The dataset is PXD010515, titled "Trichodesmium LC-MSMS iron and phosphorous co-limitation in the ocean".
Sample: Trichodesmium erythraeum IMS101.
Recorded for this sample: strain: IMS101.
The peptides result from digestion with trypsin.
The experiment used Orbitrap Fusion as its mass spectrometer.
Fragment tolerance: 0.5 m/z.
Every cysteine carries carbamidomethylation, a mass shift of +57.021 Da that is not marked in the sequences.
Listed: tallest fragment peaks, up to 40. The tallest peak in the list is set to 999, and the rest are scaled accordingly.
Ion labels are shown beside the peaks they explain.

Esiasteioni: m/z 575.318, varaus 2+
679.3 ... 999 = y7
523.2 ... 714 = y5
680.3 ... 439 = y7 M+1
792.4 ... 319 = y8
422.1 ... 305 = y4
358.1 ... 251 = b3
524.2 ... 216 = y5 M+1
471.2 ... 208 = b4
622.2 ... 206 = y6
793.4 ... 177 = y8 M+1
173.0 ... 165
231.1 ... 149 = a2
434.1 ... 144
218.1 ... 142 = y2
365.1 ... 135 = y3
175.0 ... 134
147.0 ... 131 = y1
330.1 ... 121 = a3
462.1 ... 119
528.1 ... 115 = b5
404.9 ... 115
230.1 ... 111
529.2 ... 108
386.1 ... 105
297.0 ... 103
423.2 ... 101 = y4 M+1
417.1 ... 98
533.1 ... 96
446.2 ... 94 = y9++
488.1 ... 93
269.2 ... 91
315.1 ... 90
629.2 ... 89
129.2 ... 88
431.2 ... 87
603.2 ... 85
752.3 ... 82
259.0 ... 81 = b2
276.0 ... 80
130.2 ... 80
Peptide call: [Gln->pyro-Glu]-QFVIGVTGFAK
Estimated confidence: 99%
Modified residues: cyclisation to pyroglutamate on the N-terminus
Formula: C56H84N12O14
Share of listed intensity explained: 69%
Bonds covered: 9 of 10
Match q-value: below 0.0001
Protein: Circadian clock oscillator protein KaiC (kaiC, Q10Y24)
Protein positions: 394-404
Species: Trichodesmium erythraeum
Residues the ladder does not order: Q1-F2